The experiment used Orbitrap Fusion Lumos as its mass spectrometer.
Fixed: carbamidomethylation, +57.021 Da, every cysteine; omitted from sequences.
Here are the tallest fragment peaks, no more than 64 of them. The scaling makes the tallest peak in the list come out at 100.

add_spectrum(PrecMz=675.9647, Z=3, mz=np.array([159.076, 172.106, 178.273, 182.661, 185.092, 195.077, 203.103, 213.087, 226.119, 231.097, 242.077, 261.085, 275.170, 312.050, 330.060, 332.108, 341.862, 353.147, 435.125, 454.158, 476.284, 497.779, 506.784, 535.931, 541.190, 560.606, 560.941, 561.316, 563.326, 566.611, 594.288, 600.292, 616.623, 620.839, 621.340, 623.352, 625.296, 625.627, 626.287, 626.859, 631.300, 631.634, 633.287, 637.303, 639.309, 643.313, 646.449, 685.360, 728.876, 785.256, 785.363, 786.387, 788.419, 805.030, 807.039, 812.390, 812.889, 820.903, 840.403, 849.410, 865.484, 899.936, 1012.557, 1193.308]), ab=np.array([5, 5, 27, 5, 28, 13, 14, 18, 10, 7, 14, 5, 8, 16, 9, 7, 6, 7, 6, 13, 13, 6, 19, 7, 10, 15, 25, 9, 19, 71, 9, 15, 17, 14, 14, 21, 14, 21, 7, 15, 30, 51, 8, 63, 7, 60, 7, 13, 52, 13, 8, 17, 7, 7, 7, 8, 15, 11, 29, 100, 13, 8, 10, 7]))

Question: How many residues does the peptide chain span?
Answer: Its length is 17 residues.

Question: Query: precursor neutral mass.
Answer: 2024.872 Da, i.e. (m/z − 1.00728) × 3.

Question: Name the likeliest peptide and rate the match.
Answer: ETGS[Phospho]DSEDLFNKFSNKK
Confidence: firm, 98%

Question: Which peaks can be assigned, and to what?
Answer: 203.103: a2, 213.087: b2-H2O, 231.097: b2, 332.108: int(DSE), 476.284: y4, 497.779: y8-H2O++, 506.784: y8++, 563.326: y9++, 620.839: y10++, 621.340: y10++ 13C, 623.352: y5, 643.313: prec-H3PO4+++, 685.360: y11++, 728.876: y12++, 786.387: y13++, 820.903: y14-H3PO4++, 849.410: y15-H3PO4++, 865.484: y7, 899.936: y16-H3PO4++, 1012.557: y8

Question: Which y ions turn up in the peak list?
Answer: y4, y5, y7, y8, y9, y10, y11, y12 and y13.

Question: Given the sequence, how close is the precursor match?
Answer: m/z (calc) = 675.9649; error = -0.3 ppm.

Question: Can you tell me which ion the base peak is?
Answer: mz=849.410; ion=y15-H3PO4++; description=the last 15 residues (GSDSEDLFNKFSNKK), charge 2+ after loss of phosphoric acid

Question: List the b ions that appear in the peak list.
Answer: b2.